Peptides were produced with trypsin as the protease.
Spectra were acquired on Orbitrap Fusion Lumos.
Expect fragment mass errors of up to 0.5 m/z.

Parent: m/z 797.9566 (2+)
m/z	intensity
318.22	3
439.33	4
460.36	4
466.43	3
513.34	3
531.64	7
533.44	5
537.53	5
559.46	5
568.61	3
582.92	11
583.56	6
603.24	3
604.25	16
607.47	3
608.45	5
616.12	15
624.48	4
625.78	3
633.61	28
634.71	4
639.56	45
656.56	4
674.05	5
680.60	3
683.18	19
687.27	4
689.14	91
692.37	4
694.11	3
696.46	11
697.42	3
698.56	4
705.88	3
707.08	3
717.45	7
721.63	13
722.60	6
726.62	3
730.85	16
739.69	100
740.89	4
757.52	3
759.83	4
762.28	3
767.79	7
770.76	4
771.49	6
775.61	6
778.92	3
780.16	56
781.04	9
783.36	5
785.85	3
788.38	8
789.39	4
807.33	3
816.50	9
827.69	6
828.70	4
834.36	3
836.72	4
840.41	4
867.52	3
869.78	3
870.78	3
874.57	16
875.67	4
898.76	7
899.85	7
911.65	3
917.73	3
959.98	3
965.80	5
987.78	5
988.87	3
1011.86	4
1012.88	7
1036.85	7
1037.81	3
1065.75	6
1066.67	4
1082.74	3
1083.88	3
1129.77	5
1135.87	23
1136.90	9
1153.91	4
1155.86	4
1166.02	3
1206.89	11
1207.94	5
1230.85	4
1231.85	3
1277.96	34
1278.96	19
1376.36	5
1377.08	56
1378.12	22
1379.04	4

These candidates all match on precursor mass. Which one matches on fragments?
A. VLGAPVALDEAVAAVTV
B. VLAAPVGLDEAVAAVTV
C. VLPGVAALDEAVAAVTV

C, which is VLPGVAALDEAVAAVTV. Matched b and y fragment ions: 16 for A, 15 for B and 18 for C.

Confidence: 0.99
Annotated peaks:
mz,ion
559.46,y6
874.57,y9
987.78,y10
1129.77,y12
466.43,b5
537.53,b6
721.63,b8
836.72,b9
965.80,b10
1036.85,b11
1135.87,b12
1206.89,b13
1277.96,b14
1377.08,b15
722.60,b8 M+1
875.67,y9 M+1
988.87,y10 M+1
1037.81,b11 M+1
1136.90,b12 M+1
1207.94,b13 M+1
1278.96,b14 M+1
1378.12,b15 M+1